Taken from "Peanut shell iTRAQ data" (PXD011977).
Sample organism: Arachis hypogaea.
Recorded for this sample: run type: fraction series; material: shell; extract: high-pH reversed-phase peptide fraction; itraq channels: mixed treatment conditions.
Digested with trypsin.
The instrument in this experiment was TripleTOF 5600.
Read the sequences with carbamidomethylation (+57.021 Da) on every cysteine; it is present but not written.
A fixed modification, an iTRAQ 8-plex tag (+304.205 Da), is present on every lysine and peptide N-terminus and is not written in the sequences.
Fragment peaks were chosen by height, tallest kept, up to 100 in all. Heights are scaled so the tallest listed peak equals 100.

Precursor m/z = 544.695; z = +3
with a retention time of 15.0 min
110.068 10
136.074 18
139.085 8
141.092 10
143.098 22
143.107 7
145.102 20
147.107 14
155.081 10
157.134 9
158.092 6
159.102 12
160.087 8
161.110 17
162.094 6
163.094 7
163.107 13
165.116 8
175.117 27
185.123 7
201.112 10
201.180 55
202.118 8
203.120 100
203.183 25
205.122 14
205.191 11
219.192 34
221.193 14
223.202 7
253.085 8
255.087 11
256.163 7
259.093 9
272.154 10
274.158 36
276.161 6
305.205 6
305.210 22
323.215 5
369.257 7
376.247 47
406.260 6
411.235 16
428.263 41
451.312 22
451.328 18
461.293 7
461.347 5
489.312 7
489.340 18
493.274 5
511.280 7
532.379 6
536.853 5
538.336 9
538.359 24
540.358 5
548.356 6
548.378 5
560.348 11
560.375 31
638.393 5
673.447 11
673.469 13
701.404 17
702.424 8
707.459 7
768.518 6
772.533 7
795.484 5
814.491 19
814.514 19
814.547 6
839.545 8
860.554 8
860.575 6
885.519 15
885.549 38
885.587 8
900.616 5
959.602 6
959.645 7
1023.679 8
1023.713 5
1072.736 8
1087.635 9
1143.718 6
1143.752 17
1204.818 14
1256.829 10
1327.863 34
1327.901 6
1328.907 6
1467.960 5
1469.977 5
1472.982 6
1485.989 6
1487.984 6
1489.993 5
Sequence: AIAIVKPGVR - 99%
Theoretical neutral mass: 1631.0708 Da
Explained intensity: 22%
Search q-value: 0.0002
Order not fixed by the main ion series: P7-V9
Assigned peaks:
y(1)-17: 158.09
y(1): 175.12
whole tag: 305.21
b(1): 376.25
y(4)-17: 411.24
y(4): 428.26
a(2): 461.35
b(2): 489.34
a(3): 532.38
y(7)^2: 536.85
b(3): 560.38
b(4): 673.45
b(5): 772.53
y(5): 860.55
y(6): 959.65
y(8): 1143.75
b(6): 1204.82
y(9): 1256.83